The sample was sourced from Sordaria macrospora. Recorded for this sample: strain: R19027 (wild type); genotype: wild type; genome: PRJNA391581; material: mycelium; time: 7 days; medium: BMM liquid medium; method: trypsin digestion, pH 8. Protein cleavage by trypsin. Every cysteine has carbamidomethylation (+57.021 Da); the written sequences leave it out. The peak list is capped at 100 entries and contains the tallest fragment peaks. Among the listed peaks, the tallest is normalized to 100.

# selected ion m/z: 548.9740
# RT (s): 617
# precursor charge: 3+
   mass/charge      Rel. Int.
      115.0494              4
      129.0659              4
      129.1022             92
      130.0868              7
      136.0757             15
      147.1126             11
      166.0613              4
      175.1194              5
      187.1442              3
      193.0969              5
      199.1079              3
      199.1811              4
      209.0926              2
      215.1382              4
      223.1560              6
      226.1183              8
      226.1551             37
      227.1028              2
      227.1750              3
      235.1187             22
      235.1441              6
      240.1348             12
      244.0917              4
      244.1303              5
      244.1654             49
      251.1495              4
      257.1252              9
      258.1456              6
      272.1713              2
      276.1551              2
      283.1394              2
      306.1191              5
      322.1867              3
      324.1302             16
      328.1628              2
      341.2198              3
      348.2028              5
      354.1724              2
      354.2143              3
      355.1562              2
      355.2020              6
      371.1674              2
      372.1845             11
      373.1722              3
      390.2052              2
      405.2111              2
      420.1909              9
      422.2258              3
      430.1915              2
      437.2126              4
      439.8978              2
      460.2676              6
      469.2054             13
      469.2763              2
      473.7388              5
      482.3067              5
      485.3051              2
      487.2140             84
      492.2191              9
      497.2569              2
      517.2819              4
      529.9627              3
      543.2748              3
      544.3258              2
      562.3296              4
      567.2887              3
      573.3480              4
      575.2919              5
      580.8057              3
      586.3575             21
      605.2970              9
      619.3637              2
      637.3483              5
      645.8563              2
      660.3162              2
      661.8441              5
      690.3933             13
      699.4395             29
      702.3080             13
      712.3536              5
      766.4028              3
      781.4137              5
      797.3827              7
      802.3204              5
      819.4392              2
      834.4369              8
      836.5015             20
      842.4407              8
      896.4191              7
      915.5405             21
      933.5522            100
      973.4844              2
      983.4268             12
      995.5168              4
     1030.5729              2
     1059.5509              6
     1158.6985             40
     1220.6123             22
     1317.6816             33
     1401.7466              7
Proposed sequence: GGEKDPKPHITIQPK
Match confidence: very strong
Could also be: none close
Formula: C73H121N21O22
Calculated mass: 1643.8995 Da
Explained intensity: 70%
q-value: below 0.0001
Source protein: Uncharacterized protein (SMACR_04720, A0A8S8ZJJ2)
Species: Sordaria macrospora
Measured neutral mass: 1643.900 Da
Peak labels:
mz,ion
115.0494,b2
129.1022,y1-H2O
130.0868,y1-NH3
147.1126,y1
187.1442,IT-CO internal
215.1382,IT internal
223.1560,HI-CO internal
226.1183,QP internal
226.1551,y2-H2O
235.1187,PH internal
240.1348,EK-H2O internal
244.0917,b3
244.1303,KD internal
244.1654,y2
251.1495,HI internal
258.1456,EK internal
341.2198,y6-H2O(2+)
348.2028,PHI internal
354.1724,b4-H2O
354.2143,y3-H2O
355.1562,b4-NH3
355.2020,y3-NH3
372.1845,b4
373.1722,EKD internal
405.2111,b8(2+)
430.1915,GEKD internal
460.2676,PKPH internal
469.2054,b5-H2O
469.2763,KDPK internal
473.7388,b9(2+)
485.3051,y4
487.2140,b5
529.9627,y14(3+)
573.3480,PKPHI internal
580.8057,b11(2+)
586.3575,y5
637.3483,b12(2+)
690.3933,PHITIQ internal
699.4395,y6
712.3536,b7
836.5015,y7
915.5405,y8-H2O
933.5522,y8
1059.5509,b10
1158.6985,y10
1401.7466,b13